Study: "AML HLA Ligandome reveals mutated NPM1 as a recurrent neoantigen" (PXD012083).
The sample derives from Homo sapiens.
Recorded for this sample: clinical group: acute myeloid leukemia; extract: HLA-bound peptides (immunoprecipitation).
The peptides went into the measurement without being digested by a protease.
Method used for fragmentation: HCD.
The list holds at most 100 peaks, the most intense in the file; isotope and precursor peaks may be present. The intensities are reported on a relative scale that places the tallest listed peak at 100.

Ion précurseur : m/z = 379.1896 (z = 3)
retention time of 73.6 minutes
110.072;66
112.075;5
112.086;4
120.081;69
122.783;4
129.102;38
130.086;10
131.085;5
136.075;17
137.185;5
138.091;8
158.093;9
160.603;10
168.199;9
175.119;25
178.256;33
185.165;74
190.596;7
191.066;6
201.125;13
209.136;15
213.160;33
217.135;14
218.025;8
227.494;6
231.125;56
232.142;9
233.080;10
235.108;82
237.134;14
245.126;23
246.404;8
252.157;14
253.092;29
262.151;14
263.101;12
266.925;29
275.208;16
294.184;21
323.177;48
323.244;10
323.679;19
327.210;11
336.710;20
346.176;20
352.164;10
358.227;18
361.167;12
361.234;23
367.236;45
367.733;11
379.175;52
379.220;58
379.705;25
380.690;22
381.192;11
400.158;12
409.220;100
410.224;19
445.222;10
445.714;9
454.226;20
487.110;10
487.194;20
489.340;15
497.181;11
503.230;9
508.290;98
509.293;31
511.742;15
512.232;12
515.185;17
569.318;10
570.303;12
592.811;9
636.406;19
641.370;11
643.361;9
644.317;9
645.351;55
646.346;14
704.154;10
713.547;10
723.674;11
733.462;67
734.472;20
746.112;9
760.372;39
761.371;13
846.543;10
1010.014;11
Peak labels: 175.119: y1 +R | 262.151: y2 +S | 409.220: y3 +F | 508.290: y4 +V | 645.351: y5 +H | 323.177: y5++ | 760.372: y6 +D | 454.226: y7++ +F | 511.742: y8++ +D | 158.093: y1-NH3 | 245.126: y2-NH3 | 445.222: y7-H2O++ | 445.714: y7-NH3++ | 503.230: y8-NH3++ | 201.125: a2 | 352.164: internal DHV | 515.185: internal DFDH | 110.072: imm H | 112.086: imm R-NH3 | 120.081: imm F | 323.679: y5++ isotope | 410.224: y3 isotope | 509.293: y4 isotope | 761.371: y6 isotope
Likeliest peptide: IDFDHVFSR, probability 0.99
Molecular formula: C52H74N14O15; Calculated monoisotopic mass: 1134.5458 Da; Explained intensity: 37%; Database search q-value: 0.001; From protein: Protein cramped-like (CRAMP1, Q96RY5); Order taken from the database: none